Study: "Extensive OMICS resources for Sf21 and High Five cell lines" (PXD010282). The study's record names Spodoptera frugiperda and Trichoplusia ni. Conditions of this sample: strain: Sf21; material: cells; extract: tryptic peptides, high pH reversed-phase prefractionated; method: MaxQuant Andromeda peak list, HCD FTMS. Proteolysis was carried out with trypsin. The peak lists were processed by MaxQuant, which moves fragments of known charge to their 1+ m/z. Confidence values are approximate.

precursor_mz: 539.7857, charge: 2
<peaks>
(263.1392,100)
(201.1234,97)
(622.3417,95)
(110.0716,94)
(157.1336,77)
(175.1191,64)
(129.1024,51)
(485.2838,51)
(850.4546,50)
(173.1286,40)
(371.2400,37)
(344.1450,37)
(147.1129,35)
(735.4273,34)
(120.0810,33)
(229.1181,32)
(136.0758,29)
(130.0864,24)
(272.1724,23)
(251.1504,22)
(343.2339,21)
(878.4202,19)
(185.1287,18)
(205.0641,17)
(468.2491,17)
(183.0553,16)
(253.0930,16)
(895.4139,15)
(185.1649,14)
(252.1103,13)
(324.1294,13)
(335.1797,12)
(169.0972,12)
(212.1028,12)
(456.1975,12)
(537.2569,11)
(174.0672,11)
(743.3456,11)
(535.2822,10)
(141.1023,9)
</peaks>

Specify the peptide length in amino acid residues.
9 residues long.

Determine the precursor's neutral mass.
Computed: 1077.557 Da. Method: (m/z − 1.00728) × 2.

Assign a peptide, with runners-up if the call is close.
  DLDLHNPVR (confident)

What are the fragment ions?
y1+ at 175.12; y3+ at 371.24; y4+ at 485.28; y5+ at 622.34; y6+ at 735.43; y7+ at 850.45; b2+ at 229.12; b3+ at 344.15; a2+ at 201.12; int NP at 212.10; int LH at 251.15; int HN at 252.11; imm H at 110.07

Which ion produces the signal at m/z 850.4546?
m/z 850.4546 represents y7+, namely the last 7 residues (DLHNPVR), charge 1+.